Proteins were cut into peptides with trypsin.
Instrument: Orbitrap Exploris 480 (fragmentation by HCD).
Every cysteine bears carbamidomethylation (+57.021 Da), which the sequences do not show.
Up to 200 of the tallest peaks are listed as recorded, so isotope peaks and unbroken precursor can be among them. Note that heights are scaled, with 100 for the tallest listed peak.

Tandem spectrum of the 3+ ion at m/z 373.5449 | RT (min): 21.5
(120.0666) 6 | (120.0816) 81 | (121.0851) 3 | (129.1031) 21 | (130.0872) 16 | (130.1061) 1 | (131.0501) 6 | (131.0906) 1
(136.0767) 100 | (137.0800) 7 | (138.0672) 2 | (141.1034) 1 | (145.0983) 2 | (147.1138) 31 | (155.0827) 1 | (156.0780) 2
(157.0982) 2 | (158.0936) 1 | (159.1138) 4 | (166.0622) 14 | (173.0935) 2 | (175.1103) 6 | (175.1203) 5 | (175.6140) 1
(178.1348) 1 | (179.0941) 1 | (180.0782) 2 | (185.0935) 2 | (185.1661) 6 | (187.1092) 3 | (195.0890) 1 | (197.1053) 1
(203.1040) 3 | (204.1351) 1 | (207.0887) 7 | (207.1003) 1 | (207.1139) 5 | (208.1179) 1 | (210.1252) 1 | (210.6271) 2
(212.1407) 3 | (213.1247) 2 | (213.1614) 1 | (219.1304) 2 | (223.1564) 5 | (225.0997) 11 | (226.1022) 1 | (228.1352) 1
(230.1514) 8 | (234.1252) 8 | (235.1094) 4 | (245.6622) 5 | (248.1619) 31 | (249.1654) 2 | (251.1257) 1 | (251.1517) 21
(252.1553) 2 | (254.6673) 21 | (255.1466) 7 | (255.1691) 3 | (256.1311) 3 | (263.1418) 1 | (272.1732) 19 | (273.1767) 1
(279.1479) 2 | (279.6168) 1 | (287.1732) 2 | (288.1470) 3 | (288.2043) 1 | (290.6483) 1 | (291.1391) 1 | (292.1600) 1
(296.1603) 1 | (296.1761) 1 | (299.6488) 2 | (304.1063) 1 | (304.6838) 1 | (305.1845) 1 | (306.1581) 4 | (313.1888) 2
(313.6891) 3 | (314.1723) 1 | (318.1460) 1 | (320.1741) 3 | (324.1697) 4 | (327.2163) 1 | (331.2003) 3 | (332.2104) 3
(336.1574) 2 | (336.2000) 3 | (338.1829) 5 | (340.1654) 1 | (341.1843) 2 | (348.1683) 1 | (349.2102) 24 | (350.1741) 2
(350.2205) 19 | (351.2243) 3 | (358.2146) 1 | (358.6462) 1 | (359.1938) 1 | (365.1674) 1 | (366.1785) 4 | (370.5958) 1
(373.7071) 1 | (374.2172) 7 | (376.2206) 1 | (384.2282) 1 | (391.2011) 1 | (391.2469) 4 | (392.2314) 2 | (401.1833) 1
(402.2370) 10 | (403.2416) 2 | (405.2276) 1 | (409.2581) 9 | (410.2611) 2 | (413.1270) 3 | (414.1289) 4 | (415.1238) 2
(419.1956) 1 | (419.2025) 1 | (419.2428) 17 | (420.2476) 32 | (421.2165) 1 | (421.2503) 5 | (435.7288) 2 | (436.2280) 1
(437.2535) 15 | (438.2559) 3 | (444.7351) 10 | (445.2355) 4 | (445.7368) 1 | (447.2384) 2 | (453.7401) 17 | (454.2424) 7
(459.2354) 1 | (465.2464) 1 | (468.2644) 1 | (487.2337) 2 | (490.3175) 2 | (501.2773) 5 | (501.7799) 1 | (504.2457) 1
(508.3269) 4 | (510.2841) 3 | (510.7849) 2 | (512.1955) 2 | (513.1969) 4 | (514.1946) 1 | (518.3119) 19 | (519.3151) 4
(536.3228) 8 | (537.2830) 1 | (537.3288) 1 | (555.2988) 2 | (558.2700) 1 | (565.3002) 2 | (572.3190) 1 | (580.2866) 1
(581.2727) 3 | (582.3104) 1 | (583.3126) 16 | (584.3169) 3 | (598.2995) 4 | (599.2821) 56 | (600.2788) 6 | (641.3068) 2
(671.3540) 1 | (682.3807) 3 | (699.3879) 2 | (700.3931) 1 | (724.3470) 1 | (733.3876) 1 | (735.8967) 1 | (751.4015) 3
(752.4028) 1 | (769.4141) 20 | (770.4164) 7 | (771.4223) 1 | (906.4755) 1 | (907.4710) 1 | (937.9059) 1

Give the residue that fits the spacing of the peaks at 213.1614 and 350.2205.
The distance between the peaks is 137.0591, which fits the residue mass of histidine (H), 137.0589.

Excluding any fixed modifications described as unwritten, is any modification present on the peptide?
No.

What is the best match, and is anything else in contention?
  VIHSVYATTK (firm)

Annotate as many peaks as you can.
147.1138 → y(1)
248.1619 → y(2)
349.2102 → y(3)
175.1103 → y(3)++
420.2476 → y(4)
210.6271 → y(4)++
583.3126 → y(5)
292.1600 → y(5)++
682.3807 → y(6)
769.4141 → y(7)
906.4755 → y(8)
453.7401 → y(8)++
510.2841 → y(9)++
213.1614 → b(2)
350.2205 → b(3)
437.2535 → b(4)
219.1304 → b(4)++
536.3228 → b(5)
699.3879 → b(6)
129.1031 → y(1)-H2O
130.0872 → y(1)-NH3
230.1514 → y(2)-H2O
331.2003 → y(3)-H2O
402.2370 → y(4)-H2O
565.3002 → y(5)-H2O
751.4015 → y(7)-H2O
444.7351 → y(8)-H2O++
501.2773 → y(9)-H2O++
332.2104 → b(3)-H2O
419.2428 → b(4)-H2O
210.1252 → b(4)-H2O++
518.3119 → b(5)-H2O
185.1661 → a(2)
409.2581 → a(4)
508.3269 → a(5)
145.0983 → int AT-CO
155.0827 → int AT-H2O
159.1138 → int SV-CO
173.0935 → int AT
185.0935 → int TT-H2O
187.1092 → int SV
197.1053 → int HS-CO
203.1040 → int TT
207.0887 → int HS-H2O
207.1139 → int YA-CO
223.1564 → int IH-CO
225.0997 → int HS
235.1094 → int YA
251.1517 → int IH
263.1418 → int VY
306.1581 → int HSV-H2O
318.1460 → int YAT-H2O
320.1741 → int IHS-H2O
324.1697 → int HSV
336.1574 → int YAT
338.1829 → int IHS
350.1741 → int SVY
487.2337 → int HSVY
136.0767 → Imm-Y
130.1061 → y(1)-H2O 13C
131.0906 → y(1)-NH3 13C
137.0800 → Imm-Y 13C
175.6140 → y(3)++ 13C
208.1179 → int YA-CO 13C
226.1022 → int HS 13C
249.1654 → y(2) 13C
252.1553 → int IH 13C
351.2243 → b(3) 13C
403.2416 → y(4)-H2O 13C
410.2611 → a(4) 13C
421.2503 → y(4) 13C
438.2559 → b(4) 13C
445.2355 → y(8)-H2O++ 13C
445.7368 → y(8)-H2O++ 13C2
454.2424 → y(8)++ 13C
501.7799 → y(9)-H2O++ 13C
510.7849 → y(9)++ 13C
519.3151 → b(5)-H2O 13C
537.3288 → b(5) 13C
584.3169 → y(5) 13C
700.3931 → b(6) 13C
752.4028 → y(7)-H2O 13C
770.4164 → y(7) 13C
771.4223 → y(7) 13C2
907.4710 → y(8) 13C

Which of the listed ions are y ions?
y1, y2, y3, y4, y5, y6, y7, y8 and y9.

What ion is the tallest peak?
m/z 136.0767 is assigned as Imm-Y, that is, the immonium ion of tyrosine.

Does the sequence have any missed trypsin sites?
The peptide contains none.

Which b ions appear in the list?
b2, b3, b4, b5 and b6.